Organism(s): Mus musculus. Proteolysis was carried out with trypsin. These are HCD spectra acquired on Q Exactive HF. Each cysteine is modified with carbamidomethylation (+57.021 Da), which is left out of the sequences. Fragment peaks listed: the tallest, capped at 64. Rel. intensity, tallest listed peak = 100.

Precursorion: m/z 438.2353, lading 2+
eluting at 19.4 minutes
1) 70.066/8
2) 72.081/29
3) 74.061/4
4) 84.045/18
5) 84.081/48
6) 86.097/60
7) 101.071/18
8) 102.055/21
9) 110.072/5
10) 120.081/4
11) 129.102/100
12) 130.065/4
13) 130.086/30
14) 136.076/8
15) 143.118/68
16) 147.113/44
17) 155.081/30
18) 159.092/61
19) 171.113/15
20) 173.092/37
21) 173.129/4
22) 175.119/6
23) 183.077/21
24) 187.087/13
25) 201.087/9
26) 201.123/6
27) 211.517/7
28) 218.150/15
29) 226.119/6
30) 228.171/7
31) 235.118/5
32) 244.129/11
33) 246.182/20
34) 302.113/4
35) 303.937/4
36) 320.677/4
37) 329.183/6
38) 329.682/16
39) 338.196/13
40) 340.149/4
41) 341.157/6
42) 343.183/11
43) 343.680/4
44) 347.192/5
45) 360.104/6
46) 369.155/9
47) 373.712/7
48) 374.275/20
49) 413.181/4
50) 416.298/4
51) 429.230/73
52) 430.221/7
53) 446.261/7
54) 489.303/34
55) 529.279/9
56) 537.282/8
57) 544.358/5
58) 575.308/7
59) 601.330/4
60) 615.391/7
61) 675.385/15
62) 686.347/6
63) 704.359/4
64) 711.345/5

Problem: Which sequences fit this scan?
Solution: EAWDKVK - secure, 99%

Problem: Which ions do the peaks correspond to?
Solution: y1-H2O = 129.10, prec-H2O++ = 429.23, imm W = 159.09, imm K-NH3 = 84.08, y1 = 147.11, a2 = 173.09, y4 = 489.30, y1-NH3 = 130.09, imm V = 72.08, b2-H2O = 183.08, a1 = 102.06, y3 = 374.28, y2 = 246.18, imm E-H2O = 84.05, y5-NH3++ = 329.68, y5 = 675.39, y5++ = 338.20, int DK = 244.13, b3-H2O = 369.16, int WDKV = 529.28, b2 = 201.09, y6++ = 373.71, y2-H2O = 228.17, b6-H2O = 711.35, int WD = 302.11

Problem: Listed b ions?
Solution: b2.

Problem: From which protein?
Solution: Nebulin (Neb, A0A571BF58), residues 5430 to 5436.